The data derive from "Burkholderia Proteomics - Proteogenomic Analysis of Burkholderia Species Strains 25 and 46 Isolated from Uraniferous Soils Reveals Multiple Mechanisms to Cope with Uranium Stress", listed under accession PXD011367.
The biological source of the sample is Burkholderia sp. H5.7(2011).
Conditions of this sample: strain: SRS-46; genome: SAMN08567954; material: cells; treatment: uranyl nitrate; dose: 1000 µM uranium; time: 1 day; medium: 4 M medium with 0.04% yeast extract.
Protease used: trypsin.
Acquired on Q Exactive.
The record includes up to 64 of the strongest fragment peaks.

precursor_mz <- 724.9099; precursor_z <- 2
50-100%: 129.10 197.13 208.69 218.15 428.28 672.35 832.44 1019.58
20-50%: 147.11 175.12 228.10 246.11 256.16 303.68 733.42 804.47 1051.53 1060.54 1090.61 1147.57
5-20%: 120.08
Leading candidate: SSALASKATGFPIAK - almost certain, 99%
Stretches of unproven order: S1-A3, S6-K7, T9-F11, P12-I13
Peak labels:
120.08 → imm F
129.10 → y1-H2O+
147.11 → y1+
218.15 → y2+
228.10 → b3-H2O+
246.11 → b3+
256.16 → ALA internal
428.28 → y4+
733.42 → y7+
804.47 → y8+
1019.58 → y10+
1090.61 → y11+